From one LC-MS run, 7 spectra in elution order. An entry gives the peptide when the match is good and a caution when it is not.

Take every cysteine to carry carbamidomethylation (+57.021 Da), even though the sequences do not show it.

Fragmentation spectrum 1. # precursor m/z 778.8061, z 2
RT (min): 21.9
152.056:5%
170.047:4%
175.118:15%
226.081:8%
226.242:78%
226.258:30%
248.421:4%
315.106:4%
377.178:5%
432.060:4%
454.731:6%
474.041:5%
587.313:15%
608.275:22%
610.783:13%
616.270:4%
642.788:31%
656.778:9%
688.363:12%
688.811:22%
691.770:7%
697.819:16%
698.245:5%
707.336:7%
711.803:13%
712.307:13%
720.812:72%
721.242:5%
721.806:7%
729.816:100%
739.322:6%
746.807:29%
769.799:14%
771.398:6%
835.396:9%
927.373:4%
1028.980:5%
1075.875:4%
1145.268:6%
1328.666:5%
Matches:
* SSS[Phospho]NEHM[Oxidation]TPISDR (good)
Theoretical neutral mass: 1555.5974 Da
Observed mass: 1555.598 Da
Order taken from the database: N4-H6, P9-I10, S11-D12
Ion assignments: y1 (175.118); y3 (377.178); y5 (587.313); y10(2+) (608.275); y11-98(2+) (642.788); y6 (688.363); y11(2+) (691.770); parent-98(2+) (729.816); parent-64(2+) (746.807); parent-18(2+) (769.799); y7-64 (771.398); y7 (835.396)

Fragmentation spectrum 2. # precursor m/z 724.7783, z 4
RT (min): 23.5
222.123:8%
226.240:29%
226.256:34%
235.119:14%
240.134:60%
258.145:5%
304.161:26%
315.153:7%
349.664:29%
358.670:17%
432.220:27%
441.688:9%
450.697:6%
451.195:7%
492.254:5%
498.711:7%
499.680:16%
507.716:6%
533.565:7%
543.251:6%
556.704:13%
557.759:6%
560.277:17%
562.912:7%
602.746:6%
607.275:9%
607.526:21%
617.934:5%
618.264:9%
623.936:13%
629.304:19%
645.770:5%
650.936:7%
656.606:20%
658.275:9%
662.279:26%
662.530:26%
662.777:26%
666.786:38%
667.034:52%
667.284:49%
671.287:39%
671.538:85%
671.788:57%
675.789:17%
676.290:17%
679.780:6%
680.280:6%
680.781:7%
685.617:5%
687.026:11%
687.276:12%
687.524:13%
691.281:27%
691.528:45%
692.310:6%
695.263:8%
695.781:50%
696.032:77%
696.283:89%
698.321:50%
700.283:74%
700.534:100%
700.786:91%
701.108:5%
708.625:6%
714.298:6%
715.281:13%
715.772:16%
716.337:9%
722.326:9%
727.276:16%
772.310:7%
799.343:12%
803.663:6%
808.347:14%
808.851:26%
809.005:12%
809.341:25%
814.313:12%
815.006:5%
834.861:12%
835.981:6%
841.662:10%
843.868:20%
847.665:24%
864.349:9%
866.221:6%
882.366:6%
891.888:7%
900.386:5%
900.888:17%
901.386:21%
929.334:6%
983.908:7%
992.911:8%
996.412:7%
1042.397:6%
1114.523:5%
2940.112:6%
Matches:
* EKPHSDYEKVDDGDANS[Phospho]DSS[Phospho]QQER (firm)
Theoretical neutral mass: 2895.0869 Da
Observed mass: 2895.084 Da
Order taken from the database: E1-K2, P3-H4, S5-K9, V10-D12, G13-D14, E23-R24
Ion assignments: b2-18 (240.134); b2 (258.145); y2 (304.161); y5-98(2+) (315.153); y6-98(2+) (358.670); y3 (432.220); b4 (492.254); y8-98(2+) (499.680); y4-17 (543.251); y9-98(2+) (556.704); b9(2+) (557.759); y4 (560.277); b15(3+) (562.912); y5-98 (629.304); parent-98(4+) (700.283); parent-98(4+) iso1 (700.534); parent-98(4+) iso2 (700.786); y6-98 (716.337); b12(2+) (722.326); y5 (727.276); b14-18(2+) (799.343); b14(2+) (808.347); b14(2+) iso1 (808.851); y6 (814.313); b15-18(2+) (834.861); b15(2+) (843.868); b16-18(2+) (891.888); b16(2+) (900.888); b16(2+) iso1 (901.386); y7 (929.334); b18-98(2+) (992.911); b9 (1114.523)

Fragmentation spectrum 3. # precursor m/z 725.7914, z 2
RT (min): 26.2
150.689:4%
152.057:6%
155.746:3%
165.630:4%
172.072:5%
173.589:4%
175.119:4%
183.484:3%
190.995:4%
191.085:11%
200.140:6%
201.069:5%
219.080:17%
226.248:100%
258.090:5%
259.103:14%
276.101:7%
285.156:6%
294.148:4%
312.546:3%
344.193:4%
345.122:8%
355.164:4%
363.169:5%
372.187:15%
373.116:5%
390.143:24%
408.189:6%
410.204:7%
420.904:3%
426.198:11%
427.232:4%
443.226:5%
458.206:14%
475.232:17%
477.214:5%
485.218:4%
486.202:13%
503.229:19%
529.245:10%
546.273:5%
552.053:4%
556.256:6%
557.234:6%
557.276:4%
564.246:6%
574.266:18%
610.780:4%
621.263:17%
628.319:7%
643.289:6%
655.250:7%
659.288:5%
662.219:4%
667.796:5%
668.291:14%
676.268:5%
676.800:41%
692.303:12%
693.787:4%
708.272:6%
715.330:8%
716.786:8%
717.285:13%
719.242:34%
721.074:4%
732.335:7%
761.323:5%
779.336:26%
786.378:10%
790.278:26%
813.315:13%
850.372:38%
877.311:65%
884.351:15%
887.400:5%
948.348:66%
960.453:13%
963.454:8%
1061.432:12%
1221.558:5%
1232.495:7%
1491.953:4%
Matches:
* MSGNLASAGSNS[Phospho]M[Oxidation]K (firm)
Theoretical neutral mass: 1449.5629 Da
Observed mass: 1449.568 Da
Order taken from the database: M1-S2, S10-S12, M13-K14
Ion assignments: int GN (172.072); a2 (191.085); b2-18 (201.069); b2 (219.080); b3-18 (258.090); int SGN (259.103); b3 (276.101); int GNL (285.156); y2 (294.148); y3-98 (363.169); int SGNL (372.187); b4-17 (373.116); b4 (390.143); a5 (475.232); y4-98 (477.214); b5-18 (485.218); b5-17 (486.202); b5 (503.229); a6 (546.273); b6-18 (556.256); b6-17 (557.234); y5-98 (564.246); b6 (574.266); y6-98 (621.263); b7-18 (643.289); y5 (662.219); parent-98(2+) (676.800); y7-98 (692.303); parent-64(2+) (693.787); parent-18(2+) (716.786); parent-18(2+) iso1 (717.285); y6 (719.242); b8 (732.335); y8-98 (779.336); y7 (790.278); y8-64 (813.315); y9-98 (850.372); y8 (877.311); y9-64 (884.351); y9 (948.348); y10-98 (963.454); y10 (1061.432); y13-98 (1221.558); y12 (1232.495)

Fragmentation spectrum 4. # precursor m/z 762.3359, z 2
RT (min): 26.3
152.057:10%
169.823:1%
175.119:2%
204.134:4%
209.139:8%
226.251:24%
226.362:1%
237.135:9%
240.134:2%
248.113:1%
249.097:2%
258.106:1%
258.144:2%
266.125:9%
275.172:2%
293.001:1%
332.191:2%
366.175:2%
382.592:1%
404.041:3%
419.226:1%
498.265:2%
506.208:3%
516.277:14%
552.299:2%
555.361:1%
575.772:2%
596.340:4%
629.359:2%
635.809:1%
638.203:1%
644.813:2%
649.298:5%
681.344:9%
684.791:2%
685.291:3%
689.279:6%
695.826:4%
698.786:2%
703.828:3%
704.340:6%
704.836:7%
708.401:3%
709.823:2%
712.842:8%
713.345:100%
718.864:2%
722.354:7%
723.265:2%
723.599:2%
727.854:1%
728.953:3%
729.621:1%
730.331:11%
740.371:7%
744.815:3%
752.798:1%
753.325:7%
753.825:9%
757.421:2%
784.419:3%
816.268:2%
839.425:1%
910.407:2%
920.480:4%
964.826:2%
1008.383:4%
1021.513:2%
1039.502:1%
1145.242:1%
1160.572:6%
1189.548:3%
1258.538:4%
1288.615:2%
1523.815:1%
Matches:
* HVESM[Oxidation]S[Phospho]QLPSGAGK (tentative)
* HVES[Phospho]M[Oxidation]SQLPSGAGK (tentative)
Localization is not certain.
Observed mass: 1522.657 Da
Ion assignments (best match): y2 (204.134); a2 (209.139); b2 (237.135); y3-17 (258.144); y3 (275.172); y4 (332.191); b3 (366.175); y5 (419.226); y6-18 (498.265); y6 (516.277); y7 (629.359); y13-98(2+) (644.813); y13-18(2+) (684.791); y13-17(2+) (685.291); b13(2+) (689.279); parent-98(2+) (713.345); parent-64(2+) (730.331); parent-18(2+) (753.325); parent-17(2+) (753.825); y8 (757.421); b8-98 (910.407); b8 (1008.383); y12-98 (1189.548); y13-98 (1288.615)

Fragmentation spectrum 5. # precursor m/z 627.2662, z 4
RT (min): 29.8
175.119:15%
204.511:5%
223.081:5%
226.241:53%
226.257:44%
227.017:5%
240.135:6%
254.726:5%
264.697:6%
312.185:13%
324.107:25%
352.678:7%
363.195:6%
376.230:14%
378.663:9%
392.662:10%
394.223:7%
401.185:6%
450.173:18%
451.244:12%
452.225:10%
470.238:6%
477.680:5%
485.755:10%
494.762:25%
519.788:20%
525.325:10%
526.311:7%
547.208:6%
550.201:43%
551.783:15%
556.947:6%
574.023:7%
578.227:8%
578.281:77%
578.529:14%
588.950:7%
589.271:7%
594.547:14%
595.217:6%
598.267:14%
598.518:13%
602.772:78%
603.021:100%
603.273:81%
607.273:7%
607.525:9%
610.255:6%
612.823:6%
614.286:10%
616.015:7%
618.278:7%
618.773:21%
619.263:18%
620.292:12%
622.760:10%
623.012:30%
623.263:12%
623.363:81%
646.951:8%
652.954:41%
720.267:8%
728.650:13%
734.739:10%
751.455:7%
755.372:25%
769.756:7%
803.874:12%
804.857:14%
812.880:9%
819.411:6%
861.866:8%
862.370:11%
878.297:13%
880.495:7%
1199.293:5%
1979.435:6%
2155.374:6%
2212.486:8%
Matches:
* RS[Phospho]PEPHDSS[Phospho]EADSAEKPTHIR (fair)
* RS[Phospho]PEPHDS[Phospho]SEADSAEKPTHIR (speculative)
Localization is not certain.
Observed mass: 2505.036 Da
Ion assignments (best match): y1 (175.119); y5(2+) (312.185); b2 (324.107); y6(2+) (376.230); b6(2+) (392.662); b7-98(2+) (401.185); b7(2+) (450.173); b4-98 (452.225); y9(2+) (519.788); y4 (526.311); b4 (550.201); parent-98(4+) (602.772); parent-98(4+) iso1 (603.021); parent-98(4+) iso2 (603.273); y11(2+) (612.823); parent-18(4+) (622.760); parent-17(4+) (623.012); parent-17(4+) iso1 (623.263); y5 (623.363); y17(3+) (652.954); b12(2+) (734.739); y6 (751.455); y14-98(2+) (755.372); b13-17(2+) (769.756); y15-98(2+) (812.880); y15(2+) (861.866); y15(2+) iso1 (862.370); b15(2+) (878.297); y7 (880.495)

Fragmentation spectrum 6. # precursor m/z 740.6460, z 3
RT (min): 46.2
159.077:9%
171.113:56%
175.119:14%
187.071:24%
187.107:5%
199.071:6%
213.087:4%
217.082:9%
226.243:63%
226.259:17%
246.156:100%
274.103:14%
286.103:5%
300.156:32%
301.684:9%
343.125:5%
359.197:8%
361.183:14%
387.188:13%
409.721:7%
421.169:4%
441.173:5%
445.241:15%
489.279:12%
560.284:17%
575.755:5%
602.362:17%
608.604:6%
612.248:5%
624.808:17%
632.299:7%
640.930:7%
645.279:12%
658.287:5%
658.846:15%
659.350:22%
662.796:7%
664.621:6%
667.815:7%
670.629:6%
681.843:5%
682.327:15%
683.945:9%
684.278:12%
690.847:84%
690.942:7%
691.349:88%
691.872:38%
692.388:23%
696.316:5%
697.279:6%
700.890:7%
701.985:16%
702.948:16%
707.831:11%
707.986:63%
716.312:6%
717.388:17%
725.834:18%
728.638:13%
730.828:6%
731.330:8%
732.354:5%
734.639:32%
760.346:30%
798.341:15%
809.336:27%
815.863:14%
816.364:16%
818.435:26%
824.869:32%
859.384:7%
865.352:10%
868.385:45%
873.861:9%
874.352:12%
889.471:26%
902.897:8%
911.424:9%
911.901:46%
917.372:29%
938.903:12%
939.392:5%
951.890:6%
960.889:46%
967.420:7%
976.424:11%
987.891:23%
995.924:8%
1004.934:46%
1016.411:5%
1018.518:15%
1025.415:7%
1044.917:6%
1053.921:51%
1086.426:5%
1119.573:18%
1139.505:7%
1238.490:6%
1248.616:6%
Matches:
* IGESSES[Phospho]SDETEATDLKDAR (good)
Theoretical neutral mass: 2218.9115 Da
Observed mass: 2218.916 Da
Order taken from the database: none
Ion assignments: int GE-28 (159.077); b2 (171.113); y1 (175.119); int GE (187.071); int ES-18 (199.071); int ES (217.082); y2 (246.156); int GES (274.103); b3 (300.156); y5(2+) (301.684); y6(2+) (359.197); y3 (361.183); b4 (387.188); y7(2+) (409.721); y8(2+) (445.241); y4 (489.279); y10(2+) (560.284); y5 (602.362); y11(2+) (624.808); y17(3+) (640.930); y12(2+) (682.327); y18(3+) (683.945); y18(3+) iso1 (684.278); y19(3+) (702.948); parent-98(3+) (707.986); y6 (717.388); y13(2+) (725.834); parent-18(3+) (734.639); y14-98(2+) (760.346); y14(2+) (809.336); y7 (818.435); y15-98(2+) (824.869); y15-17(2+) (865.352); y16-98(2+) (868.385); y15(2+) (873.861); b9-98 (874.352); y8 (889.471); y17-98(2+) (911.901); y16(2+) (917.372); b18-98(2+) (938.903); y17-18(2+) (951.890); y17(2+) (960.889); y18-98(2+) (976.424); b18(2+) (987.891); y19-98(2+) (1004.934); y18-18(2+) (1016.411); y9 (1018.518); y18(2+) (1025.415); y19-18(2+) (1044.917); y19(2+) (1053.921); y10 (1119.573); y11 (1248.616)

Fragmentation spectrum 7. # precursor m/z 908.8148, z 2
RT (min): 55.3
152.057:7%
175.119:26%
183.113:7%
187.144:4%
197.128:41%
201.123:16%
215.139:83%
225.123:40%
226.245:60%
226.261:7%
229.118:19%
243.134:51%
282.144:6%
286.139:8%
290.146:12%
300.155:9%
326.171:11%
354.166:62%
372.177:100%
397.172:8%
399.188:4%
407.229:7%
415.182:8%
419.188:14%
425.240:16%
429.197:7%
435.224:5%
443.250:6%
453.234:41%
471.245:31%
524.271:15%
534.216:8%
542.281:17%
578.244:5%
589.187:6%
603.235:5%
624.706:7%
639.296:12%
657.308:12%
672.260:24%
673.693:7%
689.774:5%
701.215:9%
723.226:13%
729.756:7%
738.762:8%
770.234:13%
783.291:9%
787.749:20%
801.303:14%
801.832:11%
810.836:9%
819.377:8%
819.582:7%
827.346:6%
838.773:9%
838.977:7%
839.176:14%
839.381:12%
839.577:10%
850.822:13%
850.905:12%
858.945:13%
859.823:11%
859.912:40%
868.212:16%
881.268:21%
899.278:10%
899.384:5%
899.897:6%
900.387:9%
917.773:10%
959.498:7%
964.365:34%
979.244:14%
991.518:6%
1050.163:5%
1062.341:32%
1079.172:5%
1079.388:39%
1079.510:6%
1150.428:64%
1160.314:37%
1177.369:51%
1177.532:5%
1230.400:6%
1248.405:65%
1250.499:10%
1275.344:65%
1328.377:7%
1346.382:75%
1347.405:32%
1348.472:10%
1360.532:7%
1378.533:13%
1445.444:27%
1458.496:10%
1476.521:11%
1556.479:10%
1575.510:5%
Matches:
* EIEVADYES[Phospho]S[Phospho]DEDR (firm)
Theoretical neutral mass: 1815.6125 Da
Observed mass: 1815.615 Da
Order taken from the database: E1-I2, Y7-E8
Ion assignments: y1 (175.119); int EV-28 (201.123); a2 (215.139); b2-18 (225.123); int EV (229.118); b2 (243.134); int EVA-18 (282.144); int VAD (286.139); y2 (290.146); int EVA (300.155); b3-18 (354.166); b3 (372.177); int EVAD (415.182); y3 (419.188); a4 (443.250); b4-18 (453.234); b4 (471.245); b5-18 (524.271); y4 (534.216); b5 (542.281); y9-98(2+) (589.187); y5-98 (603.235); y10-98(2+) (624.706); b6-18 (639.296); b6 (657.308); y10(2+) (673.693); y5 (701.215); y11(2+) (723.226); y12-98(2+) (738.762); y6-98 (770.234); y12(2+) (787.749); parent-98(2+) (859.823); y6 (868.212); y7-98 (899.278); y7-18 (979.244); y8-98 (1062.341); y8 (1160.314); y9-98 (1177.369); y10-98 (1248.405); y9 (1275.344); y10-18 (1328.377); y10 (1346.382); y11 (1445.444); y12-98 (1476.521); y12-18 (1556.479)

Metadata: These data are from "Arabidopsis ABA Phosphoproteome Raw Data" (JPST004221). The sample comes from Arabidopsis thaliana. Recorded for this sample: strain: Col-0; genotype: wild type; material: root; treatment: abscisic acid (ABA); dose: 50 µM; time: 0 min; extract: phosphopeptide enrichment (HAMMOC). The digestion used trypsin. Spectra from Q Exactive, fragmentation method HCD.